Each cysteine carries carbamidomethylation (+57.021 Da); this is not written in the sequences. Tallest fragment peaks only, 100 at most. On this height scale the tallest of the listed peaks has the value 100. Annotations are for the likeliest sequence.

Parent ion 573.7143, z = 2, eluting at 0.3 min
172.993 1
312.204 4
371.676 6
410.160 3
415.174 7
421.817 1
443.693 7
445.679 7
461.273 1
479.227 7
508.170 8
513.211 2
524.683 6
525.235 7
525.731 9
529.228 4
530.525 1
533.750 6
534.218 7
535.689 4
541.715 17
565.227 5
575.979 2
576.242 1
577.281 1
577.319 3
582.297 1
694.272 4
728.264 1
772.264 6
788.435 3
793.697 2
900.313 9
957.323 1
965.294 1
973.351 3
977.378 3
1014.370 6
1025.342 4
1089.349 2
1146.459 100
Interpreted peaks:
y4+	529.23
y5+ +Y[+79.9663]	772.26
y6+ +Q	900.31
precursor-CH4SO++	541.72
Plausible peptides:
#1 VM[+15.9949]QY[+79.9663]HGCR, probability 0.90
Formula: C43H68N15O16PS2
Precursor mass error: -0.6 ppm
Matched intensity: 13%
Bonds covered: 3 of 7
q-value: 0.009
Protein match: Exosome complex component 10 (EXOSC10, Q01780)
Species: Homo sapiens

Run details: The sample originates from Homo sapiens. Sample details: strain: HEK293T; material: cell lysate; extract: TiO2 phosphopeptide enrichment. Digest: trypsin.